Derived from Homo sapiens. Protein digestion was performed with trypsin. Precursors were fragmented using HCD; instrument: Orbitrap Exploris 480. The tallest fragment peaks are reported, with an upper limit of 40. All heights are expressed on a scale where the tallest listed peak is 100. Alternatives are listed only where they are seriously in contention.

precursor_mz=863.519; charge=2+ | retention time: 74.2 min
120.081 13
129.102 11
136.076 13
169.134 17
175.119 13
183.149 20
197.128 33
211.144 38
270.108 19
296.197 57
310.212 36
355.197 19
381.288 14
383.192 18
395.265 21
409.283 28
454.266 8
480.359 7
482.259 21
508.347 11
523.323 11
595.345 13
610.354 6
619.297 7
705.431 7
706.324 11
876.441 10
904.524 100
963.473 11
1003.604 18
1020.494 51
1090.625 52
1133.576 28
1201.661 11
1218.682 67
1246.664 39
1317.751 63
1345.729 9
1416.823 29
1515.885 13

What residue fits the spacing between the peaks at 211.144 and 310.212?
The spacing of 99.068 matches valine (V), whose residue mass is 99.068.

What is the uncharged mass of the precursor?
Evaluating 2 × (m/z − 1.00728) gives 1725.023 Da.

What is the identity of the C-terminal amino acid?
Residue: arginine (R).

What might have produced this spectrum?
  IPVVVQSVPVVYTAVR: very high

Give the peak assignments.
mz,ion
904.52,y8
1218.68,y11
1317.75,y12
296.20,int PVV
1090.63,y10
211.14,b2
310.21,b3
197.13,int PV
1416.82,y13
409.28,b4
395.27,int PVVV
183.15,a2
169.13,int PV-28
381.29,a4
136.08,immonium Y
175.12,y1
1515.89,y14
508.35,b5
1201.66,y11-17
523.32,int PVVVQ
705.43,b7-18
610.35,int PVVVQS

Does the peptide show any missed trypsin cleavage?
The peptide contains none.

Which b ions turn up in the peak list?
b2, b3, b4 and b5.

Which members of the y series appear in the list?
y1, y8, y10, y11, y12, y13 and y14.

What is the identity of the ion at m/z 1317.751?
It is y12 at m/z 1317.751: the last 12 residues (VQSVPVVYTAVR), charge 1+.